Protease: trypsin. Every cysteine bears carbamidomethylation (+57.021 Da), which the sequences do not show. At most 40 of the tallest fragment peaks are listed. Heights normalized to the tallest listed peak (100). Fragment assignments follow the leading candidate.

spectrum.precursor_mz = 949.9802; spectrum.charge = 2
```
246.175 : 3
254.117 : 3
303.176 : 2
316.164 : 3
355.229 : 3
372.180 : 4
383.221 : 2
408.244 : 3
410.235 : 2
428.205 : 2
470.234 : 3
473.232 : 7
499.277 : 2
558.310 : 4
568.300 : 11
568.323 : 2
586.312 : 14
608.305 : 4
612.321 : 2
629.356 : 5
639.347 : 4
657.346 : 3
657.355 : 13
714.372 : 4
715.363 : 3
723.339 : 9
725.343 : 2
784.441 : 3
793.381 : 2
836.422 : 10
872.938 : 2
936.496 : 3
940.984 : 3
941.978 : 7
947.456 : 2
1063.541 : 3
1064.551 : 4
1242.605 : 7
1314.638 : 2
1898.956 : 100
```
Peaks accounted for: 303.176 [y(2) +QR], 608.305 [y(5) +GTF], 723.339 [y(6) +D], 836.422 [y(7) +L], 1242.605 [y(11)], 372.180 [b(5)], 473.232 [b(6) +T], 586.312 [b(7) +I], 657.355 [b(8) +A], 714.372 [b(9) +G], 1063.541 [b(12) +SYV], 568.300 [b(7)-H2O], 639.347 [b(8)-H2O], 629.356 [a(8)], 940.984 [p-H2O++], 1898.956 [p], 1064.551 [b(12) isotope]
Peptide call: ASGVGTIAGSYVLDGTFQR 90%
PTMs: none; Elemental formula: C83H131N23O28; Error: -4.0 ppm; Backbone bonds with an ion: 9 of 18; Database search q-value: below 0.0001